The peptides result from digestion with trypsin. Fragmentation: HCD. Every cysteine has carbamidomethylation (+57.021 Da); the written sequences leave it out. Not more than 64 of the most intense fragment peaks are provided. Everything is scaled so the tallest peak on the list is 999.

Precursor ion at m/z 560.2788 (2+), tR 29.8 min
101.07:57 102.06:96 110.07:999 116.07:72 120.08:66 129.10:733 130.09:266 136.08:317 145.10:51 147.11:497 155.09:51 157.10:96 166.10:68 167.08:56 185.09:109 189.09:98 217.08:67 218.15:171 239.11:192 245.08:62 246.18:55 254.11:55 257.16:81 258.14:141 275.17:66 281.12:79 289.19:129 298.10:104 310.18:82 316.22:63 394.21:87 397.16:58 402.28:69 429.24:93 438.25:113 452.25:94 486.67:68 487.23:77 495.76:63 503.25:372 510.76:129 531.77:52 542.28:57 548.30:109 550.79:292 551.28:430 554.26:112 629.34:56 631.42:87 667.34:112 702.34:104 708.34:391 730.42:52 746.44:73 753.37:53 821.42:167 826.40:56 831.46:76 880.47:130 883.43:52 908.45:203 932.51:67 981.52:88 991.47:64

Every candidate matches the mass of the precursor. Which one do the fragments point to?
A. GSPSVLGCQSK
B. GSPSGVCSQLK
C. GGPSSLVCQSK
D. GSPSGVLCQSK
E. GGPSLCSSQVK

Answer E: GGPSLCSSQVK. b and y ions matched: 2 for A, 2 for B, 5 for C, 2 for D and 8 for E.

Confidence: confident
Fragment assignments:
y(1)-18: 129.10
y(1): 147.11
y(6): 708.34
y(9)(2+): 503.25
y(1)-17: 130.09
y(8): 908.45
y(7): 821.42
y(5): 548.30
b(5)-18: 394.21
b(4)-18: 281.12
imm(Q): 101.07
y(2): 246.18
y(10)(2+): 531.77